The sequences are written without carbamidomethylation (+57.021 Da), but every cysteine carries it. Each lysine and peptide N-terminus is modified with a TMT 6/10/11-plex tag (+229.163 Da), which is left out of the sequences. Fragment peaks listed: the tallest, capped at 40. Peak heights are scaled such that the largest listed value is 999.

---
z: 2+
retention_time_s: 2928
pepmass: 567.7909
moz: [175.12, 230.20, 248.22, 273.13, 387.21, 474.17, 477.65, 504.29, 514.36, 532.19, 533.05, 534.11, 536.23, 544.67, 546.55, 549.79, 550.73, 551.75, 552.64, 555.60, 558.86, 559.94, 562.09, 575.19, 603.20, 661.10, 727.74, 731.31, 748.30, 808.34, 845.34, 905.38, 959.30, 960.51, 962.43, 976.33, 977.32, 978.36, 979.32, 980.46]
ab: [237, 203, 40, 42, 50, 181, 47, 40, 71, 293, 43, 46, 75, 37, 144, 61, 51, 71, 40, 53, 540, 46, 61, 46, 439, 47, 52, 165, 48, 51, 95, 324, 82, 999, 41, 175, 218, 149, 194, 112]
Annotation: 960.51 b6 | 558.86 prec-H2O++ | 603.20 b3 | 532.19 y4 | 175.12 y1 | 474.17 b2 | 731.31 b4 | 845.34 b5 | 808.34 y6 | 387.21 y3-NH3 | 661.10 y5 | 575.19 a3 | 533.05 y4 M+1 | 273.13 y2-NH3
Peptide candidates:
- PFEQNDR (confidence 0.99)
Modified residues: only the fixed ones | Calculated monoisotopic mass: 1133.5668 Da | Matched intensity: 57% | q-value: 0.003 | Order not shown by the fragments: none

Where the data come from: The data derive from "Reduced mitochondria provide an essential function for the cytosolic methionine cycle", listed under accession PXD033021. Organism of origin: Paratrimastix pyriformis. The sample: material: cells; tmt channels: differential centrifugation subcellular fractions (LOPIT). Digestion of the proteins employed trypsin. For these measurements the instrument was Orbitrap Fusion and fragmentation was done by CID. MS2 resolution: low (0.5 m/z tolerance).